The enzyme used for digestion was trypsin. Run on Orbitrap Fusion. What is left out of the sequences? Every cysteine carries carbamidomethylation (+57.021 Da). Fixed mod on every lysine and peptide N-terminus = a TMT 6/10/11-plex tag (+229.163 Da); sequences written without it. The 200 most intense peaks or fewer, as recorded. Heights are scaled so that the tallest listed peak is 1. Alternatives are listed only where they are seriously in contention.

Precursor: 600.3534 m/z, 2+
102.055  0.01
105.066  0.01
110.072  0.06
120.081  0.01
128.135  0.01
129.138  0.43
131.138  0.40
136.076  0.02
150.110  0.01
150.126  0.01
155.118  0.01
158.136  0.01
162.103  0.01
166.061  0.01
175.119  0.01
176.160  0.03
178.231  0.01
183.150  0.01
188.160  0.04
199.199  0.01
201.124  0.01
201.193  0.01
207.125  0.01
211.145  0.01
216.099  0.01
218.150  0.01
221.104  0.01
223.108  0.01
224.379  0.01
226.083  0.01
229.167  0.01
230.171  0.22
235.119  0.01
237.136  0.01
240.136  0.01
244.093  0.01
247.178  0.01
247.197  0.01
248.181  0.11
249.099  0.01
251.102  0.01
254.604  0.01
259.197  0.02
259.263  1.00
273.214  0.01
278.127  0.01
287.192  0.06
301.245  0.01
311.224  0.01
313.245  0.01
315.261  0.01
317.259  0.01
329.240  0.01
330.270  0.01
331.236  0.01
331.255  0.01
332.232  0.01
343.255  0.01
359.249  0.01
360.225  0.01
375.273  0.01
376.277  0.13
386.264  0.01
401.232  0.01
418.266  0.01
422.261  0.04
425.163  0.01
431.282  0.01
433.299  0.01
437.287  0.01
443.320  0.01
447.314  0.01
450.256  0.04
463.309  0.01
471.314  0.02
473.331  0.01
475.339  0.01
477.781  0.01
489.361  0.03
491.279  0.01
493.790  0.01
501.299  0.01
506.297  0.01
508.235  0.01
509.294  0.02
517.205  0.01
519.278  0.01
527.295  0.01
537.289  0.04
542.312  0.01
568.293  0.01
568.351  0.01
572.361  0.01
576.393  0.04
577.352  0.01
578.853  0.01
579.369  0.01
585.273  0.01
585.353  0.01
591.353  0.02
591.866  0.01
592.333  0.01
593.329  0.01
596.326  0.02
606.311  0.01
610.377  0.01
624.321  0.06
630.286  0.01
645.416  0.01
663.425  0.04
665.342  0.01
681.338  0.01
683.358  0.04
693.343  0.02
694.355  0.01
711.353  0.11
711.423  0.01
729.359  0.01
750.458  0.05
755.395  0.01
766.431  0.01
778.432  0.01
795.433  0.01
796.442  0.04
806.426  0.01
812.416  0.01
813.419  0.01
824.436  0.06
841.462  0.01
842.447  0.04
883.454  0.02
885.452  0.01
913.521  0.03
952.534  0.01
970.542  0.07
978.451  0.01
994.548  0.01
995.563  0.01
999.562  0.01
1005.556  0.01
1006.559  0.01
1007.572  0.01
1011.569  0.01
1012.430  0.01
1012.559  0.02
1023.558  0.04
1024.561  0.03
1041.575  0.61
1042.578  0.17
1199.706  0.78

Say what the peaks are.
376.28 is y1 +K; 489.36 is y2 +I; 576.39 is y3 +S; 663.43 is y4 +S; 750.46 is y5 +S; 913.52 is y6 +Y; 287.19 is b1 +G; 450.26 is b2 +Y; 537.29 is b3 +S; 624.32 is b4 +S; 711.35 is b5 +S; 824.44 is b6 +I; 359.25 is y1-NH3; 645.42 is y4-H2O; 519.28 is b3-H2O; 606.31 is b4-H2O; 693.34 is b5-H2O; 806.43 is b6-H2O; 259.20 is a1; 422.26 is a2; 509.29 is a3; 596.33 is a4; 683.36 is a5; 796.44 is a6; 591.35 is prec-H2O++; 1199.71 is prec; 136.08 is imm. Y; 230.17 is cleaved tag; 128.14 is reporter; 129.14 is reporter; 131.14 is reporter

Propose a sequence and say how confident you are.
GYSSSIK 0.99